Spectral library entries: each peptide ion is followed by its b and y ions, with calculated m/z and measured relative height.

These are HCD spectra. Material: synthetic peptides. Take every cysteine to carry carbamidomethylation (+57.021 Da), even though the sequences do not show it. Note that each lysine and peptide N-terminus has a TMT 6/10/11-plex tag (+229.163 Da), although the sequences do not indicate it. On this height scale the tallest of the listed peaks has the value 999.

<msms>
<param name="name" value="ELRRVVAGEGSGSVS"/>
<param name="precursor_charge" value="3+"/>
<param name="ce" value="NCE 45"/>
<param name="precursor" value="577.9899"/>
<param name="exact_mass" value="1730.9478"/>
<MZ>106.050 205.118 314.703 359.213 392.753 442.287 472.297 491.822 527.340 555.851 620.372 628.398 648.883 687.378 692.399 720.910 764.426</MZ>
<i>759 400 70 749 210 80 190 90 70 250 699 230 799 50 549 999 170</i>
<ion>"y1" "y2" "b3 2+" "b1" "b4 2+" "b5 2+" "b2" "b6 2+" "b7 2+" "b8 2+" "b9 2+" "b3" "b10 2+" "y14 2+" "b11 2+" "b12 2+" "b13 2+"</ion>
</msms>

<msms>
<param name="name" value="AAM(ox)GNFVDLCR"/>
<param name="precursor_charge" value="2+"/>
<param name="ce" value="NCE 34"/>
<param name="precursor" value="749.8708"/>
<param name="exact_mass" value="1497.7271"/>
<MZ>175.119 301.207 335.150 372.244 448.234 519.280 563.261 662.329 690.344 809.397 837.413 923.440 936.481 980.462 1051.508 1164.592 1198.534 1324.623</MZ>
<i>300 340 60 230 999 40 60 40 50 40 50 30 30 130 100 20 20 10</i>
<ion>"y1" "b1" "y2" "b2" "y3" "b3" "y4" "y5" "b5" "y6" "b6" "y7" "b7" "y8" "b8" "b9" "y10" "b10"</ion>
</msms>

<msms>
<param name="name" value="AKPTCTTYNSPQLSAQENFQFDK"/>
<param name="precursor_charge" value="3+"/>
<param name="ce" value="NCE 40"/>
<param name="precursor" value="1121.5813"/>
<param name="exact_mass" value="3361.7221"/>
<MZ>301.207 329.736 376.276 428.786 491.303 508.802 559.326 609.849 638.371 658.465 691.381 748.403 766.430 791.919 840.445 856.566 904.474 913.498 1016.596 1027.541 1117.644 1156.584 1218.692 1381.755 1442.711 1495.798 1555.795 1582.830</MZ>
<i>190 110 999 40 220 110 220 350 340 539 100 350 170 200 80 40 50 160 50 140 90 100 130 60 70 110 50 70</i>
<ion>"b1" "b2 2+" "y1" "b4 2+" "y2" "b5 2+" "b6 2+" "b7 2+" "y3" "b2" "b8 2+" "b9 2+" "y4" "b10 2+" "b11 2+" "b4" "b12 2+" "y5" "b5" "y6" "b6" "y7" "b7" "b8" "y10" "b9" "y11" "b10"</ion>
</msms>

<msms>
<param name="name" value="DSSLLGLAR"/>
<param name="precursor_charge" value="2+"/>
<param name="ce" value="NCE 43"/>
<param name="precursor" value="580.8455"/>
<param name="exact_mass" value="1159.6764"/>
<MZ>175.119 246.156 345.197 359.240 416.262 432.229 519.261 529.346 632.345 642.430 729.462 745.429 802.451 816.494 915.535 986.572</MZ>
<i>999 90 290 40 110 100 380 80 519 40 60 190 549 400 70 50</i>
<ion>"y1" "y2" "b1" "y3" "y4" "b2" "b3" "y5" "b4" "y6" "y7" "b5" "b6" "y8" "b7" "b8"</ion>
</msms>

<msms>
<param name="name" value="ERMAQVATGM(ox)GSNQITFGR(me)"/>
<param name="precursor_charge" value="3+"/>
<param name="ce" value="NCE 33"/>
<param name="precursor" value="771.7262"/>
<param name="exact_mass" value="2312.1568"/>
<MZ>189.135 246.156 258.161 359.199 393.224 423.229 472.763 494.272 508.281 558.805 587.316 607.356 649.812 660.834 689.344 717.392 732.860 735.415 789.882 845.450 849.458 853.911 910.453 936.490 993.511 1015.556</MZ>
<i>400 220 100 180 300 400 500 999 769 519 440 559 90 250 90 170 110 380 170 120 350 170 90 180 609 200</i>
<ion>"y1" "y2" "b2 2+" "b4 2+" "y3" "b5 2+" "b6 2+" "y4" "b7 2+" "b8 2+" "b9 2+" "y5" "y12 2+" "b10 2+" "b11 2+" "b4" "b12 2+" "y6" "b13 2+" "b5" "y7" "b14 2+" "b15 2+" "y8" "y9" "b7"</ion>
</msms>

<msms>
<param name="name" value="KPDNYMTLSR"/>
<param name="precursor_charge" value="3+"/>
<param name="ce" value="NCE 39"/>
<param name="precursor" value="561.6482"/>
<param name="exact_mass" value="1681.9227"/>
<MZ>175.119 262.151 294.218 375.235 400.258 457.279 476.283 538.811 587.428 604.331 607.323 654.855 711.397 754.913 770.387 884.429 999.456 1096.509</MZ>
<i>779 90 350 70 999 400 140 470 140 350 150 280 70 160 100 440 40 390</i>
<ion>"y1" "y2" "b1 2+" "y3" "b3 2+" "b4 2+" "y4" "b5 2+" "b1" "b6 2+" "y5" "b7 2+" "b8 2+" "b9 2+" "y6" "y7" "y8" "y9"</ion>
</msms>

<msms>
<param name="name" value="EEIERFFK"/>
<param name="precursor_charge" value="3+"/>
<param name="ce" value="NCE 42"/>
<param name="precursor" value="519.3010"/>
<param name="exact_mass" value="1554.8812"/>
<MZ>359.213 376.276 413.760 443.745 488.255 523.344 534.824 590.814 599.345 601.339 670.413 730.382</MZ>
<i>350 649 200 160 999 669 270 120 210 529 470 290</i>
<ion>"b1" "y1" "y4 2+" "b5 2+" "b2" "y2" "y6 2+" "b7 2+" "y7 2+" "b3" "y3" "b4"</ion>
</msms>

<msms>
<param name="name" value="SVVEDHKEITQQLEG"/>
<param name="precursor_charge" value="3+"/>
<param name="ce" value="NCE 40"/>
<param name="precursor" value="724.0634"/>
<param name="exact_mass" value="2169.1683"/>
<MZ>317.202 416.271 448.737 515.339 627.366 644.382 691.888 748.430 759.409 798.953 862.983 896.468 927.012</MZ>
<i>125 250 238 227 284 227 999 170 704 91 136 45 45</i>
<ion>"b1" "b2" "b6 2+" "b3" "b7 2+" "b4" "b8 2+" "b9 2+" "b5" "b10 2+" "b11 2+" "b6" "b12 2+"</ion>
</msms>

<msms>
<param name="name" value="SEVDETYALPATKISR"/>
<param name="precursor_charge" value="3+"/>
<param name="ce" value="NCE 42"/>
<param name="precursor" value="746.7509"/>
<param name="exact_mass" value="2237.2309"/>
<MZ>175.119 262.151 317.202 366.750 375.235 417.274 446.245 452.793 501.319 545.313 557.861 593.379 660.340 674.911 725.435 732.493 789.383 789.956 833.541 890.430 904.578 1001.630 1032.567 1053.494 1114.715 1124.531 1185.752 1237.615 1348.815 1449.863</MZ>
<i>410 120 260 30 90 30 699 20 589 390 100 30 999 20 20 30 639 20 50 679 80 829 10 170 110 180 110 30 40 10</i>
<ion>"y1" "y2" "b1" "y4 2+" "y3" "y5 2+" "b2" "y6 2+" "y7 2+" "b3" "y8 2+" "y9 2+" "b4" "y10 2+" "y11 2+" "y4" "b5" "y12 2+" "y5" "b6" "y6" "y7" "b15 2+" "b7" "y8" "b8" "y9" "b9" "y10" "y11"</ion>
</msms>